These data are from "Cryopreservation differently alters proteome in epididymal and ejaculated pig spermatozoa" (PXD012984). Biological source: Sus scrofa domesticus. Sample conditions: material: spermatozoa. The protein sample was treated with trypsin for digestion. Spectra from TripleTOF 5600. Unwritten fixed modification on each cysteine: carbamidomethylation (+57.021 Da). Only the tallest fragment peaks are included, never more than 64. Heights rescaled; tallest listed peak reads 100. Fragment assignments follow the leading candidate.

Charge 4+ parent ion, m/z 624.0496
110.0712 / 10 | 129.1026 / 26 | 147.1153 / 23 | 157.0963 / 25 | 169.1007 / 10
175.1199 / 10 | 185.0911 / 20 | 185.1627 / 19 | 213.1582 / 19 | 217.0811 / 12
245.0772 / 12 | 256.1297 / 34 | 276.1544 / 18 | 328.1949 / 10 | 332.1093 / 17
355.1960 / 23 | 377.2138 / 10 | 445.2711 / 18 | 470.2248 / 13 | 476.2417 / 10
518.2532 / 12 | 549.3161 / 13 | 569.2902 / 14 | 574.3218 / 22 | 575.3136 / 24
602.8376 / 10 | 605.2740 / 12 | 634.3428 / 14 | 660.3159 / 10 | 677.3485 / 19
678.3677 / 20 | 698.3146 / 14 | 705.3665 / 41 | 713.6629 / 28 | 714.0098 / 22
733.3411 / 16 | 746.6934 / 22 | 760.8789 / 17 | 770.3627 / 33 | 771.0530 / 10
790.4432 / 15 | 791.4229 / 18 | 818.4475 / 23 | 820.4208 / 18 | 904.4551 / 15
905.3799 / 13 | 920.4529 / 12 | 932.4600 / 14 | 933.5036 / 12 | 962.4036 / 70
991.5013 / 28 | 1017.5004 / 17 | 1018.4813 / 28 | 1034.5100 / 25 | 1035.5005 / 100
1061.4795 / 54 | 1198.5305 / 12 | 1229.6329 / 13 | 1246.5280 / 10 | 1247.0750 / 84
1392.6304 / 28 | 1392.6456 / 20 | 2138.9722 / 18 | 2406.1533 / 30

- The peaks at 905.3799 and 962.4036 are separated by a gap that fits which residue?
  The difference is 57.0237, which corresponds to glycine (G), residue mass 57.0215.

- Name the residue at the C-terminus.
  K, that is, lysine.

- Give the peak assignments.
  147.1153 → y1 +K
276.1544 → y2 +E
476.2417 → y4 +EA
605.2740 → y5 +E
733.3411 → y6 +Q
905.3799 → y8 +GD
962.4036 → y9 +G
1061.4795 → y10 +V
1198.5305 → y11 +H
1392.6456 → y13 +PP
760.8789 → y14^2 +K
904.4551 → y17^2 +SSL
2138.9722 → y20 +SDE
713.6629 → y20^3
746.6934 → y21^3 +V
770.3627 → y22^3 +A
2406.1533 → y23 +P
185.0911 → b2 +SP
256.1297 → b3 +A
355.1960 → b4 +V
129.1026 → y1-H2O
157.0963 → a2
332.1093 → internal SDE
470.2248 → internal PAVSD
110.0712 → imm H

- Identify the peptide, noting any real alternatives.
  SPAVSDESSLKPPHVGGDQEEAEK - near certain, 99%

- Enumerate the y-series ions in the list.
  y1, y2, y4, y5, y6, y8, y9, y10, y11, y13, y14, y17, y20, y21, y22 and y23.

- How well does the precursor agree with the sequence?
  Expected m/z 624.0489; deviation +1.0 ppm.